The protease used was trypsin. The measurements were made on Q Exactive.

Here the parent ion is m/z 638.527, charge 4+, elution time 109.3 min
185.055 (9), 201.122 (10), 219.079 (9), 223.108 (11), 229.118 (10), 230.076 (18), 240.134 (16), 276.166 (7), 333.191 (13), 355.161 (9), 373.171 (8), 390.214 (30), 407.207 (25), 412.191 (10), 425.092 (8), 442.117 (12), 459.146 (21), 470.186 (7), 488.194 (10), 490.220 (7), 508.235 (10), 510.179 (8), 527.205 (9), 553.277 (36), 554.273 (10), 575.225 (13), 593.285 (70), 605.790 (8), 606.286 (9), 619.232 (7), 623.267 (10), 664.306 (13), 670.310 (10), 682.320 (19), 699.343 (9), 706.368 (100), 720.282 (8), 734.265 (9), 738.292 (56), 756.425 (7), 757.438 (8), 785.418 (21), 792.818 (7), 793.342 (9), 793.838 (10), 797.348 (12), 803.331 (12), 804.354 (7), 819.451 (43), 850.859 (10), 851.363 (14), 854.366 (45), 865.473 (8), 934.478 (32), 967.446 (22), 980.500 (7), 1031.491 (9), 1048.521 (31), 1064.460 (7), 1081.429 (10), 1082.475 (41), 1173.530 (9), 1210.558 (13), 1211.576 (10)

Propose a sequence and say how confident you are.
1. YSKEDDLDDMEKDLGDEYGWK 99%

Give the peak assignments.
{"y2": 333.19, "y3": 390.21, "y4": 553.28, "y5": 682.32, "y6": 797.35, "y7": 854.37, "y8": 967.45, "y9": 1082.48, "y10": 1210.56, "y10++": 605.79, "y11++": 670.31, "y13++": 793.34, "y14++": 850.86, "b4": 508.24, "b5": 623.27, "b6": 738.29, "b7": 851.36, "b9": 1081.43, "b13++": 792.82, "y5-H2O": 664.31, "y9-H2O": 1064.46, "b4-H2O": 490.22, "b6-H2O": 720.28, "a2": 223.11, "KED-H2O internal": 355.16, "KED internal": 373.17, "KEDD internal": 488.19, "y13++ iso1": 793.84}

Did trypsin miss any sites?
Cleavage was missed after K3 and K12, for a total of 2.